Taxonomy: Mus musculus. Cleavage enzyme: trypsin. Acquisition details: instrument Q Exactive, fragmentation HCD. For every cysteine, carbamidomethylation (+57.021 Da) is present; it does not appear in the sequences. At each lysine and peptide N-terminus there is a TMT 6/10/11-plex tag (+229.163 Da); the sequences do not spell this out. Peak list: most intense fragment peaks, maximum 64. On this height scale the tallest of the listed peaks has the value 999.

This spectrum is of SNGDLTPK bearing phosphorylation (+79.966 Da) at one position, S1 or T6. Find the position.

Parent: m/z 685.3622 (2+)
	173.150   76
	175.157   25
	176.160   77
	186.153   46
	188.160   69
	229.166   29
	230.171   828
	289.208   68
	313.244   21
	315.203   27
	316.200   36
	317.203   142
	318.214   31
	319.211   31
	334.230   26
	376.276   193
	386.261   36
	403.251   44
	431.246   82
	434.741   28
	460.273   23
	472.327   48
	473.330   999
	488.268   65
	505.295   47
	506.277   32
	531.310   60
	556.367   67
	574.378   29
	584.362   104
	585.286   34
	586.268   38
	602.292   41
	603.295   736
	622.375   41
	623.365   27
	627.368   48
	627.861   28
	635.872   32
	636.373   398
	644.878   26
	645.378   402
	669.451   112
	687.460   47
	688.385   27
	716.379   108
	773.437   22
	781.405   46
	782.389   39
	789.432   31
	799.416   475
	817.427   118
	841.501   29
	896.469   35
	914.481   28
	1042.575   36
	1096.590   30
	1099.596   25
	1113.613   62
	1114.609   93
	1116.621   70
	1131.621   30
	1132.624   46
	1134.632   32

SNGDLT[+79.9663]PK, with T6 as the site. Placement on T6 fits b1 at 317.203, b4 at 603.295 and b5 at 716.379; placement on S1 does not.

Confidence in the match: 0.99
Annotated peaks: 473.330 y2, 230.171 intact tag, 603.295 b4, 799.416 b6-H3PO4, 636.373 precursor-H3PO4^2, 376.276 y1, 317.203 b1, 669.451 y4-H3PO4, 716.379 b5, 431.246 b2, 289.208 a1, 556.367 y3-H3PO4, 488.268 b3, 403.251 a2, 586.268 b4-NH3, 896.469 b7-H3PO4, 585.286 b4-H2O, 841.501 y6-H3PO4, 688.385 a5, 460.273 a3